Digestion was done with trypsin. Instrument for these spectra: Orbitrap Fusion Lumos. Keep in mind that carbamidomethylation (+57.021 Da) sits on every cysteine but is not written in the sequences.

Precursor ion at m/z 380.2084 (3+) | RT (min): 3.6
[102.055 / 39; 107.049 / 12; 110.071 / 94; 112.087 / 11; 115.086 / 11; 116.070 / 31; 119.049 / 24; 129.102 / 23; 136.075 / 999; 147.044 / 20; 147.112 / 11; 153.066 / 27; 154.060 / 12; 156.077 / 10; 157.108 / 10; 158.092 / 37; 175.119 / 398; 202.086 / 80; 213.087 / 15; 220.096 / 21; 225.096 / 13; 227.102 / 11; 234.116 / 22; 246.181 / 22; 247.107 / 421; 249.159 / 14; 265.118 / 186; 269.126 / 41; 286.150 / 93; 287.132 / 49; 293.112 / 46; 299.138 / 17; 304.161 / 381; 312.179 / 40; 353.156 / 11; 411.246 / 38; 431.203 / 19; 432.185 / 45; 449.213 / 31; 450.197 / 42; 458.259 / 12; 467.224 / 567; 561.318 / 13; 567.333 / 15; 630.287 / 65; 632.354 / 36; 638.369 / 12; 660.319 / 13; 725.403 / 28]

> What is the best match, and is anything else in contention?
#1 YIHSAGVVHR (99%)

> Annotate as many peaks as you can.
110.071  imm. H
112.087  imm. R-NH3
136.075  imm. Y
157.108  y1-H2O
158.092  y1-NH3
175.119  y1
249.159  a2
312.179  y2
353.156  int HSAG
411.246  y3
567.333  y5
638.369  y6
725.403  y7

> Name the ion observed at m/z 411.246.
m/z 411.246 is assigned as y3, that is, the last 3 residues (VHR), charge 1+.

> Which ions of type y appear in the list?
y1, y2, y3, y5, y6 and y7.

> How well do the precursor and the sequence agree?
From the calculated m/z, 380.2087, an error of -0.8 ppm follows.

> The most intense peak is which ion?
The signal at m/z 136.075 is annotated imm. Y: the immonium ion of tyrosine.